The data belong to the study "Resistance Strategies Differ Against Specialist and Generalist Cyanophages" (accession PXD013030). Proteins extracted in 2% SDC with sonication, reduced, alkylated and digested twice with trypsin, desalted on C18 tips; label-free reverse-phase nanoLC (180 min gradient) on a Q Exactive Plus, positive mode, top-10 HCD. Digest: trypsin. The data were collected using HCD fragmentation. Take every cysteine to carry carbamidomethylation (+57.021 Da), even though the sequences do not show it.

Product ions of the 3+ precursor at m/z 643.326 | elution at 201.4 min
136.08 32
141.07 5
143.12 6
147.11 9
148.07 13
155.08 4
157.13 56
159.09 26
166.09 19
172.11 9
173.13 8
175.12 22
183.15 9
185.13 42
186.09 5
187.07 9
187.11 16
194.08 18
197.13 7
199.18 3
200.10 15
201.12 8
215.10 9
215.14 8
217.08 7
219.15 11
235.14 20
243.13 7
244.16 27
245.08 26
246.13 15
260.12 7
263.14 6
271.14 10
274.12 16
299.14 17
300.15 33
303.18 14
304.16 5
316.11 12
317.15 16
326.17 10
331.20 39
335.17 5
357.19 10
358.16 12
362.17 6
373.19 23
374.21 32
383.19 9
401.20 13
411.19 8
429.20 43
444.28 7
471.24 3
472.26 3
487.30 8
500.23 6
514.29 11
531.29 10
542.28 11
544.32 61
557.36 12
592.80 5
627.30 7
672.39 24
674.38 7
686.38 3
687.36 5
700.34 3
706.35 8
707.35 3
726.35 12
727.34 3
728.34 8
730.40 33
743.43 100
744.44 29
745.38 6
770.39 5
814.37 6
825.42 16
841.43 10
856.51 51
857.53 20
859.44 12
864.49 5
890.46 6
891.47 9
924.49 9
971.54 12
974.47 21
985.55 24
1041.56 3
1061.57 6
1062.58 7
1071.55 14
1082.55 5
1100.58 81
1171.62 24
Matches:
- CLVVGGTGPLDEWGIAGAR, probability 99%
Chemical formula: C84H134N24O26S
Theoretical neutral mass: 1926.9622 Da
Intensity explained: 24%
Measured neutral mass: 1926.956 Da
Peptide ends: one end was not made by the enzyme
Order not shown by the fragments: C1-L2, G6-G8, G17-A18
What each peak is:
ion	m/z
imm. W	159.09
y1	175.12
internal-AGA	200.10
a2	246.13
b2	274.12
y3	303.18
internal-PLD	326.17
y4-NH3	357.19
internal-LDE	358.16
b3	373.19
y4	374.21
internal-GPLD	383.19
b4	472.26
y5	487.30
y6	544.32
y11++	592.80
y14++	700.34
b8-H2O	726.35
y7	730.40
b9	841.43
y8	859.44
y9	974.47